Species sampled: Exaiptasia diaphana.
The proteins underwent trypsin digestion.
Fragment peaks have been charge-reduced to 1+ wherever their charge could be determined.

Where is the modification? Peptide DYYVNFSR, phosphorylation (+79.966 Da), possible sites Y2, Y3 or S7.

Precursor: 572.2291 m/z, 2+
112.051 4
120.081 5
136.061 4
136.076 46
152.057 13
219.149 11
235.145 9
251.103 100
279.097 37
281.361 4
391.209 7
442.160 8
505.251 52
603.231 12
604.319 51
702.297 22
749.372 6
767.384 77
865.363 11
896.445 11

The position is S7, as in DYYVNFS[Phospho]R. The ion evidence from b(3)+ at 442.160, y(4)+ at 603.231 and y(5)+ at 702.297 matches a modified S7 and not a modification on Y3. Putting the modification on S7 matches b(2)+ at 279.097, y(4)+ at 603.231 and y(5)+ at 702.297; putting it on Y2 does not.

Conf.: confident, 99%
Peaks accounted for: 603.23 is y(4)+, 702.30 is y(5)+, 865.36 is y(6)+, 279.10 is b(2)+, 442.16 is b(3)+, 391.21 is y(3)-H3PO4+, 505.25 is y(4)-H3PO4+, 604.32 is y(5)-H3PO4+, 767.38 is y(6)-H3PO4+, 251.10 is a(2)+, 120.08 is imm. F, 136.08 is imm. Y